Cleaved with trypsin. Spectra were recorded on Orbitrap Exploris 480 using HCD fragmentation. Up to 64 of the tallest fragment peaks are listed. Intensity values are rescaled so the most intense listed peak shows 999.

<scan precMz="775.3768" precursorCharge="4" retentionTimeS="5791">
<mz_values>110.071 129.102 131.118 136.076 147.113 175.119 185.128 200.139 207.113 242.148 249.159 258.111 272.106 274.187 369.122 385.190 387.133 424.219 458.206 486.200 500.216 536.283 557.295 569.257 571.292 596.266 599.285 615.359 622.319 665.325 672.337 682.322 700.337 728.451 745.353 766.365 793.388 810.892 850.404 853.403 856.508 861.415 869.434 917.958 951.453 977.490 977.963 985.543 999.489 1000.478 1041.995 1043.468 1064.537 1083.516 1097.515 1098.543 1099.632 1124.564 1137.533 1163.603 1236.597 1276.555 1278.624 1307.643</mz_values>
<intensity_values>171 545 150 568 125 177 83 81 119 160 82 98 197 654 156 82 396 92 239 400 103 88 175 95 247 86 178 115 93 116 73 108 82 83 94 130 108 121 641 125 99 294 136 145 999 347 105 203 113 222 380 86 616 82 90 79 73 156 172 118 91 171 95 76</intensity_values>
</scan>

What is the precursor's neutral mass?
From (m/z − 1.00728) × 4 we get 3097.478 Da.

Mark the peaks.
mz,ion
147.113,y1 +K
424.219,y3 +YN
596.266,y5 +GD
853.403,y7 +EK
1137.533,y9 +HF
1236.597,y10 +V
1307.643,y11 +A
810.892,y14 2+ +NQA
861.415,y15 2+ +T
917.958,y16 2+ +I
999.489,y17 2+ +Y
200.139,b2 +AK
557.295,b5 +ELD
869.434,b8 +PTN
1000.478,b9 +M
129.102,y1-H2O
745.353,y13-NH3 2+
1083.516,b10-H2O
242.148,internal-AAV
110.071,Imm-H
136.076,Imm-Y

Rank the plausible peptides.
{"AKELDPTNMTYITNQAAVHFEKGDYNK": 0.99}